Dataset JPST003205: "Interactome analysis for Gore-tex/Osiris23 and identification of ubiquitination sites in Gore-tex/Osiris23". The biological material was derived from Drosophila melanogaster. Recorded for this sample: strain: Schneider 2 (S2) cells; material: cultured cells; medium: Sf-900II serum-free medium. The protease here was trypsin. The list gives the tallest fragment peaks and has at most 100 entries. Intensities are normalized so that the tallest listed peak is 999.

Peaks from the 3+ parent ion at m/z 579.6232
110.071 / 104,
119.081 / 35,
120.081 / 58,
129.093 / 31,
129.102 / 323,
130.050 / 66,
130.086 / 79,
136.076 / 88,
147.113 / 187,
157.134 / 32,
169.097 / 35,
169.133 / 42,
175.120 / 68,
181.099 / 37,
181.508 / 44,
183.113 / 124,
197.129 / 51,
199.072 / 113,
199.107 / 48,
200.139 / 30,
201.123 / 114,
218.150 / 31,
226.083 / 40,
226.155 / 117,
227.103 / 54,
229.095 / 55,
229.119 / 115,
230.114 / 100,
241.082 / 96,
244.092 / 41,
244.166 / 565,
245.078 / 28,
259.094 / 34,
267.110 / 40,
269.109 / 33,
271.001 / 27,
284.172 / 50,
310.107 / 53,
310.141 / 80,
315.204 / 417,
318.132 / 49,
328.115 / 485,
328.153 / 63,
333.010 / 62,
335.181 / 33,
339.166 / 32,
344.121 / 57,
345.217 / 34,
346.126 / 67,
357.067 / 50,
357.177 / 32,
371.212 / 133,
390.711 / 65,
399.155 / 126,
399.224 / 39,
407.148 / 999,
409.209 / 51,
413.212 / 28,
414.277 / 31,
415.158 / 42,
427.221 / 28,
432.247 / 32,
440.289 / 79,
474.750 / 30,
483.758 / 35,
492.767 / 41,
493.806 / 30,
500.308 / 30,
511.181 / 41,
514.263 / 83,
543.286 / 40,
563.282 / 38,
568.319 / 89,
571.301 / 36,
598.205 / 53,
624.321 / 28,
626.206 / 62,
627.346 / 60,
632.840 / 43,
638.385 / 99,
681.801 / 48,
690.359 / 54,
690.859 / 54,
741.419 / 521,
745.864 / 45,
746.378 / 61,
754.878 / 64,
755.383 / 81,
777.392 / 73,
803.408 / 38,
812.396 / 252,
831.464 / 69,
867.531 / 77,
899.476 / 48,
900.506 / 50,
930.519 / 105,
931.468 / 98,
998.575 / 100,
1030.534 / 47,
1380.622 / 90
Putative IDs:
1. LDEDEHMTKPTPVPK: firm
Mods: none | Formula: C75H121N19O26S | Calculated mass: 1735.8451 Da | Share of listed intensity explained: 30% | From protein: Putative rRNA methyltransferase (dSpb1, Q9VXK5) | Location: 671-685 | Taxon: Drosophila melanogaster | Measured neutral mass: 1735.848 Da
Peak assignments: imm H 110.071 | y1-H2O 129.102 | y1-NH3 130.086 | y1 147.113 | a2 201.123 | y2-H2O 226.155 | b2 229.119 | y2 244.166 | y4 440.289 | EDEH internal 511.181 | y10^2+ 568.319 | y11-NH3^2+ 624.321 | y11^2+ 632.840 | y6 638.385 | y12^2+ 690.359 | y12^2+ M+1 690.859 | y13-H2O^2+ 745.864 | y13^2+ 754.878 | y13^2+ M+1 755.383 | y14^2+ 812.396 | y8 867.531 | y9 998.575